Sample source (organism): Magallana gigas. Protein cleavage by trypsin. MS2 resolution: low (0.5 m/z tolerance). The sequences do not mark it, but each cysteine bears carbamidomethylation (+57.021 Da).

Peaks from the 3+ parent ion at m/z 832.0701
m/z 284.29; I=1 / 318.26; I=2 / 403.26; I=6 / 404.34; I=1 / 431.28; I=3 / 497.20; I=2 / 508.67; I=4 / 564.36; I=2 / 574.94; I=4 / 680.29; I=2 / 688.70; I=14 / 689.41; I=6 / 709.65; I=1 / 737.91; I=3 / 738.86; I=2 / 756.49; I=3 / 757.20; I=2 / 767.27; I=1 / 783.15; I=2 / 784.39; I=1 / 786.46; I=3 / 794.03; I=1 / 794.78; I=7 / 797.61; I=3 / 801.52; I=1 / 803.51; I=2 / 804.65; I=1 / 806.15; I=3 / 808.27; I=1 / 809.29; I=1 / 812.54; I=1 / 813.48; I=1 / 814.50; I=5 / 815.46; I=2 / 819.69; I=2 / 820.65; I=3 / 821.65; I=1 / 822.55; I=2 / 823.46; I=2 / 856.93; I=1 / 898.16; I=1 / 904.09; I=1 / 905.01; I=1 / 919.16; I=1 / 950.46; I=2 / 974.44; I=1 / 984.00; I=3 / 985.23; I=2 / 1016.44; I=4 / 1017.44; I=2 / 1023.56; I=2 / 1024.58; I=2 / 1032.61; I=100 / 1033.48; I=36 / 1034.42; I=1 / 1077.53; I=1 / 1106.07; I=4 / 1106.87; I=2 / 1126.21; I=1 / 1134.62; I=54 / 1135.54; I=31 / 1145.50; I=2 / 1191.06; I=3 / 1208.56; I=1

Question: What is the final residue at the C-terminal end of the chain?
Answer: Lysine, written K.

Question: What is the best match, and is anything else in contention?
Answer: ILGFPCNQFGSQEPGSEEEIKK
ID confidence: high, 99%
Competing matches: none in contention

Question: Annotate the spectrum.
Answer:
- y18 2+, 1032.61
- b10 or y20 2+, 1134.62
- y18 3+, 688.70
- a4, 403.26
- y19 2+, 1106.07
- y9, 1016.44
- b4, 431.28
- y21 2+, 1191.06
- y19 3+, 737.91
- y17 2+, 984.00
- y9 isotope, 1017.44

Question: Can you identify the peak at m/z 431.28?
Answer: You are looking at b4 at m/z 431.28, which corresponds to the first 4 residues (ILGF), charge 1+.

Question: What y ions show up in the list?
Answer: y9, y17, y18, y19 and y21.